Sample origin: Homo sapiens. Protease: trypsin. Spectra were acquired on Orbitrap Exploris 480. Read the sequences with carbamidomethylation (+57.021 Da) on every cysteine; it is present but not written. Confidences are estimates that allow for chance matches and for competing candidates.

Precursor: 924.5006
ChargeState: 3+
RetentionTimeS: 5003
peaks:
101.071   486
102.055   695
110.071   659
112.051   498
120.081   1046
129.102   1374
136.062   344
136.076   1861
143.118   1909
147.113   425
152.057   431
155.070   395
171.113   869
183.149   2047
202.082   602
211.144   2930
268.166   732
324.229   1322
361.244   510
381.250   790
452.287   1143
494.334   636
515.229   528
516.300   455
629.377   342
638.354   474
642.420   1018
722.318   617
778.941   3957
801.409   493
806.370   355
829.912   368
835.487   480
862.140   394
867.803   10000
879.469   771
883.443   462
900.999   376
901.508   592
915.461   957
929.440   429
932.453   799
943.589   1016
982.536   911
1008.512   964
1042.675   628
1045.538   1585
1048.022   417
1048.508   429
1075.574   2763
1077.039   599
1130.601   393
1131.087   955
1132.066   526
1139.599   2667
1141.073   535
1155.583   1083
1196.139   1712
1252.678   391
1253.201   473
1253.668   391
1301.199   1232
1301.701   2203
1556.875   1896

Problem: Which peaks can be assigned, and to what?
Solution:
147.113  y(1)
361.244  y(3)
642.420  y(6)
943.589  y(9)
1556.875  y(14)
778.941  y(14)(2+)
835.487  y(15)(2+)
900.999  y(16)(2+)
982.536  y(17)(2+)
1075.574  y(19)(2+)
1139.599  y(20)(2+)
1196.139  y(21)(2+)
1252.678  y(22)(2+)
1301.199  y(23)(2+)
867.803  y(23)(3+)
171.113  b(2)
268.166  b(3)
381.250  b(4)
494.334  b(5)
129.102  y(1)-H2O
1130.601  y(20)-H2O(2+)
1131.087  y(20)-NH3(2+)
1141.073  b(21)-NH3(2+)
143.118  a(2)
183.149  int PL-CO
211.144  int PL
324.229  int PLI
452.287  int PLIQ
515.229  int PCEK
638.354  int PLIQGE
101.071  Imm-Q
102.055  Imm-E
136.076  Imm-Y
901.508  y(16)(2+) iso1
1301.701  y(23)(2+) iso1

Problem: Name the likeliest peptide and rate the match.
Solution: AVPLIQGEYMIPCEKVSTLPAITLK
Match confidence: 0.90